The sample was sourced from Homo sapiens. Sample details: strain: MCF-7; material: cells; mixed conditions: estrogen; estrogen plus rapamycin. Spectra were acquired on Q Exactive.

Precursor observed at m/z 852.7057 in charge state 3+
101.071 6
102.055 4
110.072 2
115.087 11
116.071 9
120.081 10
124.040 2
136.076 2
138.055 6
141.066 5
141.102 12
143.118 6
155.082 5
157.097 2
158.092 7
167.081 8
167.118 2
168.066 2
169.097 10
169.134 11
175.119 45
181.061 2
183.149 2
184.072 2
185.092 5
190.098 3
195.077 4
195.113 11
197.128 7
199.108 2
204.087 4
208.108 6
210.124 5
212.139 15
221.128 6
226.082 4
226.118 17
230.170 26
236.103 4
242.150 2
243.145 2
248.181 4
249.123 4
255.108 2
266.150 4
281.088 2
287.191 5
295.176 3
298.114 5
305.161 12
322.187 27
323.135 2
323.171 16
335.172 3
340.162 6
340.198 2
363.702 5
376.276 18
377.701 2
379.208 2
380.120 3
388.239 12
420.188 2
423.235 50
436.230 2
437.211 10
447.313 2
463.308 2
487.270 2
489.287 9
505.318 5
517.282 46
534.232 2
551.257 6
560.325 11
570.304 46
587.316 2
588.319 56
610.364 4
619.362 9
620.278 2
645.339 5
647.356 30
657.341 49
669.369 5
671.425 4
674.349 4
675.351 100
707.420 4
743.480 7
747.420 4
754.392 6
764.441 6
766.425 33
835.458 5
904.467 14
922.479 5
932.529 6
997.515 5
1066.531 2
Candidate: [TMT6plex]-GTEASPPQNNS[Phospho]GSSS[Phospho]PVFTFR - medium, 75%; alternatively [TMT6plex]-GTEASPPQNNSGS[Phospho]SS[Phospho]PVFTFR - very low, 15%
Source protein: Calmodulin-regulated spectrin-associated protein 3 (CAMSAP3, Q9P1Y5)
Taxon: Homo sapiens
Measured neutral mass: 2555.095 Da
Peaks accounted for, taking the likeliest candidate:
  175.119 y1
  322.187 y2
  423.235 y3
  570.304 y4
  669.369 y5
  766.425 y6
  287.191 b1
  388.239 b2
  517.282 b3
  588.319 b4
  675.351 b5
  997.515 b8
  158.092 y1-NH3
  305.161 y2-NH3
  922.479 y8-H3PO4
  1066.531 y10-H3PO4
  657.341 b5-H2O
  754.392 b6-H2O
  489.287 a3
  560.325 a4
  647.356 a5
  157.097 internal SP-CO
  167.081 internal SP-H2O
  167.118 internal PP-CO
  169.134 internal PV-CO
  185.092 internal SP
  195.113 internal PP
  197.128 internal PV
  221.128 internal FT-CO
  226.118 internal PQ
  249.123 internal FT
  323.171 internal PPQ
  340.162 internal PQN
  437.211 internal PPQN
  551.257 internal PPQNN
  101.071 imm. Q
  102.055 imm. E
  120.081 imm. F
  230.170 tag ion